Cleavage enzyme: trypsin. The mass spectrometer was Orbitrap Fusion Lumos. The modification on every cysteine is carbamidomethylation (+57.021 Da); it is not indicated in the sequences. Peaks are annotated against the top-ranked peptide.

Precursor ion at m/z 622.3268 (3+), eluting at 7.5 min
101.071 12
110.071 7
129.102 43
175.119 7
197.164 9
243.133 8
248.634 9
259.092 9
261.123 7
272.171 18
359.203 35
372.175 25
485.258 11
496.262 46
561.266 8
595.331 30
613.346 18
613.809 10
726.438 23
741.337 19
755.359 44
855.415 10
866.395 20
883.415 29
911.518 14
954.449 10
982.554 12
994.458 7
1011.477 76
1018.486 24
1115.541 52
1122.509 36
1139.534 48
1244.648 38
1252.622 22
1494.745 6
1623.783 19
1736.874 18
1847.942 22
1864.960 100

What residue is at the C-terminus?
R (arginine).

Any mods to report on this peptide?
No, there is none to report.

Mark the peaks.
175.119 = y1 +R | 272.171 = y2 +P | 359.203 = y3 +S | 496.262 = y4 +H | 248.634 = y4++ | 595.331 = y5 +V | 755.359 = y6 +C | 883.415 = y7 +Q | 954.449 = y8 +A | 1011.477 = y9 +G | 1139.534 = y10 +Q | 1252.622 = y11 +I | 1494.745 = y13 +EL | 1623.783 = y14 +E | 1736.874 = y15 +L | 726.438 = b6 | 911.518 = b8 +QG | 982.554 = b9 +A | 866.395 = y7-NH3 | 994.458 = y9-NH3 | 1122.509 = y10-NH3 | 561.266 = y10-H2O++ | 1864.960 = precursor | 243.133 = internal LE | 259.092 = internal EE | 372.175 = internal LEE | 485.258 = internal LEEL | 101.071 = Imm-Q | 110.071 = Imm-H

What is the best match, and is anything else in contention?
KLEELIQGAQCVHSPR
Confidence: 99%
Other contenders: -

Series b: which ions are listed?
b6, b8 and b9.

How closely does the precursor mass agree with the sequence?
The mass error is -2.1 ppm, as the calculated m/z is 622.3281.